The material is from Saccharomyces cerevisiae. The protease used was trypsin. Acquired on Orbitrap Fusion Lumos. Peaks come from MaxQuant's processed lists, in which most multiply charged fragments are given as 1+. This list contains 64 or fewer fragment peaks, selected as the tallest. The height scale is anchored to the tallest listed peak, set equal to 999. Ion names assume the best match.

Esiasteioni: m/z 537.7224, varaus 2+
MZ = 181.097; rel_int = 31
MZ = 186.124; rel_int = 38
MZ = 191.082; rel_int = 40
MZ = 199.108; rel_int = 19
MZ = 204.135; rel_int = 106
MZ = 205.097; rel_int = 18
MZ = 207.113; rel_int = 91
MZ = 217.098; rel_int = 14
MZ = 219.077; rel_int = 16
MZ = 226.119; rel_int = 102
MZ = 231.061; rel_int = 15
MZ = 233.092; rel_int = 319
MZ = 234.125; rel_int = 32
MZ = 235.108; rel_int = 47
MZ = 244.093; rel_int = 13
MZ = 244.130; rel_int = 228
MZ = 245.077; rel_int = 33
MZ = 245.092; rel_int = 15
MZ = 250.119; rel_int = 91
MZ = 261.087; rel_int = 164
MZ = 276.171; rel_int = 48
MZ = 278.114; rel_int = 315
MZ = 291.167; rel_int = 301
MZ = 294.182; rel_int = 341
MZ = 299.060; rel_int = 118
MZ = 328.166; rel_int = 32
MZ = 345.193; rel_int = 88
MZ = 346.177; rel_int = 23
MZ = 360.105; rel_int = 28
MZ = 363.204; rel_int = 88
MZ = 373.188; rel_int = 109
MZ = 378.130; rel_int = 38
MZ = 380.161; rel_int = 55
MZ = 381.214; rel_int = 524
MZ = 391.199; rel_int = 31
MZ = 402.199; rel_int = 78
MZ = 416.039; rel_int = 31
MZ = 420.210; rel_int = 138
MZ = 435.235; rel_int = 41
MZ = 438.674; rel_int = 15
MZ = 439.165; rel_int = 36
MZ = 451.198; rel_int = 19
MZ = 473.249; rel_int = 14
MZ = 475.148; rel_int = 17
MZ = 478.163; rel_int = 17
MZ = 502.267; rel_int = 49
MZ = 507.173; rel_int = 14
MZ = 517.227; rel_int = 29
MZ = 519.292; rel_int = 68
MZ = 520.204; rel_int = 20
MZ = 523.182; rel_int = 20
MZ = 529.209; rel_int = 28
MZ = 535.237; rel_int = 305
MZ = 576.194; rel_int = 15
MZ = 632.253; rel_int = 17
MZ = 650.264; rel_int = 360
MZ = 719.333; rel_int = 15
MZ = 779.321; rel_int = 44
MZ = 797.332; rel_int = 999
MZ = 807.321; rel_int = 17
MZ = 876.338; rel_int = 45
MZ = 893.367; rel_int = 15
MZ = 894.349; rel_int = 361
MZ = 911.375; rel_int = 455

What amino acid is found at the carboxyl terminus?
Residue: lysine (K).

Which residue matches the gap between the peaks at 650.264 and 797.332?
The two peaks differ by 147.068; this matches phenylalanine (F), residue mass 147.068.

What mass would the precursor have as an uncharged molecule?
1073.430 Da, calculated as (m/z − 1.00728) × 2.

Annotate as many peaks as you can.
y2+ +GK (204.135) | y3+ +S (291.167) | y4+ +E (420.210) | y5+ +D (535.237) | y6+ +D (650.264) | y7+ +F (797.332) | y8+ +N (911.375) | b2+ +YN (278.114) | y2-H2O+ (186.124) | y4-H2O+ (402.199) | y5-H2O+ (517.227) | y6-H2O+ (632.253) | y7-H2O+ (779.321) | y8-H2O+ (893.367) | y8-NH3+ (894.349) | b2-NH3+ (261.087) | b4-NH3+ (523.182) | a2+ (250.119) | precursor-NH3++ (529.209) | int. DD (231.061) | int. DE (245.077) | int. DDE (360.105) | int. FDD (378.130) | int. FDDE (507.173)

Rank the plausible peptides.
YNFDDESGK
Estimated confidence: 0.99

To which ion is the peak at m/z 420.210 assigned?
The peak at m/z 420.210 is assigned to y4+, which represents the last 4 residues (ESGK), charge 1+.

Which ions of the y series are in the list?
y2, y3, y4, y5, y6, y7 and y8.

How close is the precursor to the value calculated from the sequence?
Calculated m/z 537.7224 implies an error of +0.1 ppm.

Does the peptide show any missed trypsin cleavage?
Missed sites: 0.